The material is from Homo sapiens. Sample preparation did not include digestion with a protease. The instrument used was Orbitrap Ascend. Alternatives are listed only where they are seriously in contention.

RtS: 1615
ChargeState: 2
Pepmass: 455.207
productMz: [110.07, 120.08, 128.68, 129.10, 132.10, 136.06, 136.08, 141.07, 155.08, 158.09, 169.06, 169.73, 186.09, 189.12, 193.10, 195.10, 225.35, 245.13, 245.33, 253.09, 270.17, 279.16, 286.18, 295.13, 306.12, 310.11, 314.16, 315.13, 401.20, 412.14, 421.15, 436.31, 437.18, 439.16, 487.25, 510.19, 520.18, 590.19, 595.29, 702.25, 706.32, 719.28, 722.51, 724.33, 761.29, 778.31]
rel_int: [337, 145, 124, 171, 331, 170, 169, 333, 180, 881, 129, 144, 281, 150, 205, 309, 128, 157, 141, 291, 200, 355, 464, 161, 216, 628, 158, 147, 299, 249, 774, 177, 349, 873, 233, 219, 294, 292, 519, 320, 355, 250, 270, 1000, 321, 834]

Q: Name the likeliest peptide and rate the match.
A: NAEGHDPGL (prob. 99%)

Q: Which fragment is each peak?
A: 110.07 (immonium H); 132.10 (y1); 155.08 (internal-PG); 158.09 (a2); 169.06 (b2-NH3); 186.09 (b2); 189.12 (y2); 253.09 (internal-HD); 286.18 (y3); 310.11 (internal-GHD); 315.13 (b3); 401.20 (y4); 439.16 (internal-EGHD); 595.29 (y6); 706.32 (y7-H2O); 724.33 (y7); 761.29 (b8-NH3); 778.31 (b8)